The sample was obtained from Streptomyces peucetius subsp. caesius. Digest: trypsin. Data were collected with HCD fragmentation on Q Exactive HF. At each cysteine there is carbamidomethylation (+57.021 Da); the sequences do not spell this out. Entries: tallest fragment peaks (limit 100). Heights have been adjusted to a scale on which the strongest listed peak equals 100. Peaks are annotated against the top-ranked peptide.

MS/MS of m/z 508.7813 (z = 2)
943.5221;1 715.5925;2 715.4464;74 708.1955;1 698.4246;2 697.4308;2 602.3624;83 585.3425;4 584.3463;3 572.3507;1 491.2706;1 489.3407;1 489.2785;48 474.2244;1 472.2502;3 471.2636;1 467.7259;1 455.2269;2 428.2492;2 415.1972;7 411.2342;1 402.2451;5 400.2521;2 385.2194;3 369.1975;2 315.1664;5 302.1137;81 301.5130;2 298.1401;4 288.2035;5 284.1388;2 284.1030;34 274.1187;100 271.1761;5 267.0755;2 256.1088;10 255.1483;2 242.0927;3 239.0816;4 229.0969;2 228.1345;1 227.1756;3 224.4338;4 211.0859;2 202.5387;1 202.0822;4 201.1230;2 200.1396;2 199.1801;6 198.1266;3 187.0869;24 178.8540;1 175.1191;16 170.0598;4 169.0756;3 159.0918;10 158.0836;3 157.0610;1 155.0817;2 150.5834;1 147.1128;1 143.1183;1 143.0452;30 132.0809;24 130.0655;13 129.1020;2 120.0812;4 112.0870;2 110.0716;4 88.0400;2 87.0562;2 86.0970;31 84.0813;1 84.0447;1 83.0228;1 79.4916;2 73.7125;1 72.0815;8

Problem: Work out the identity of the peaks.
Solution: y1 +R = 175.1191, y2 +L = 288.2035, y3 +N = 402.2451, y4 +S = 489.2785, y5 +L = 602.3624, y6 +L = 715.4464, b2 +DW = 302.1137, b3 +L = 415.1972, y2-17 = 271.1761, y3-17 = 385.2194, y4-18 = 471.2636, y4-17 = 472.2502, y5-18 = 584.3463, y6-18 = 697.4308, y6-17 = 698.4246, b2-18 = 284.1030, a1 = 88.0400, a2 = 274.1187, int. LL-28 = 199.1801, int. NL-28 = 200.1396, int. LS = 201.1230, int. SN = 202.0822, int. LL = 227.1756, int. NL = 228.1345, int. LSN = 315.1664, int. LLSN = 428.2492, immonium L/I = 86.0970, immonium N = 87.0562, immonium R-17 = 112.0870, immonium W = 159.0918

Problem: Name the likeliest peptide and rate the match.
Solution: DWLLSNLR (prob. 99%)

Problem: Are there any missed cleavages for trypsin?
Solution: No.

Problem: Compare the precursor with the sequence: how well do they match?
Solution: The calculated m/z equals 508.7798; accordingly, the error equals +2.9 ppm.